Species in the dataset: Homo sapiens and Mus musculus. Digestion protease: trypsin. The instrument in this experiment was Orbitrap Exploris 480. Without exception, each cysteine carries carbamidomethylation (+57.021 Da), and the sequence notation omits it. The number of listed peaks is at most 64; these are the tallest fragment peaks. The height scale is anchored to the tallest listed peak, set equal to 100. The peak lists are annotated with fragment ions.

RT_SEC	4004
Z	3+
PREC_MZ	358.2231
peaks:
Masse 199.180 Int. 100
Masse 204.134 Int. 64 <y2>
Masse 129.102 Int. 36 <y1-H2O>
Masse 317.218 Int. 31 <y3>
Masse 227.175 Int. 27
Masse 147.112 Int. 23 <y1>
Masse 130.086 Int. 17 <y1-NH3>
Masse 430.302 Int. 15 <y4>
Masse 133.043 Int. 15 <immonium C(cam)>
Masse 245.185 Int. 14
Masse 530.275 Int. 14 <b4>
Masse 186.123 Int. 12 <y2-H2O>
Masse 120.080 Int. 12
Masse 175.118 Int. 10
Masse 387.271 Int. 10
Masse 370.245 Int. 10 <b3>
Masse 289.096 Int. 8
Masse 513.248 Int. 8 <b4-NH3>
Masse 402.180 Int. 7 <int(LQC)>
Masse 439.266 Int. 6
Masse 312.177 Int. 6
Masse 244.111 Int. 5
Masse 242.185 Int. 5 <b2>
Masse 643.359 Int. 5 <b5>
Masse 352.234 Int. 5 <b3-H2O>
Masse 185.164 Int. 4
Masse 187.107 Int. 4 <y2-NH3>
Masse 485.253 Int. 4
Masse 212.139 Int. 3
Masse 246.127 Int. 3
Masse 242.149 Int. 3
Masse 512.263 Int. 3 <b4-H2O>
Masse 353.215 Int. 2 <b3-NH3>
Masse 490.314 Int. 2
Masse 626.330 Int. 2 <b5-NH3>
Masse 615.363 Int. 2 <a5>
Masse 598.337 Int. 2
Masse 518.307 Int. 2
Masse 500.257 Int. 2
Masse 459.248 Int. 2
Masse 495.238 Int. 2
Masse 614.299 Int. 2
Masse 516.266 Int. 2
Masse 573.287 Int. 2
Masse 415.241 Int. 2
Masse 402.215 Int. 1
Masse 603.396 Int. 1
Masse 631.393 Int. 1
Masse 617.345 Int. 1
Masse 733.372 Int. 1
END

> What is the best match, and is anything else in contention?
{"KLQCLLLGK": 0.99}

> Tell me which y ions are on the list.
y1, y2, y3 and y4.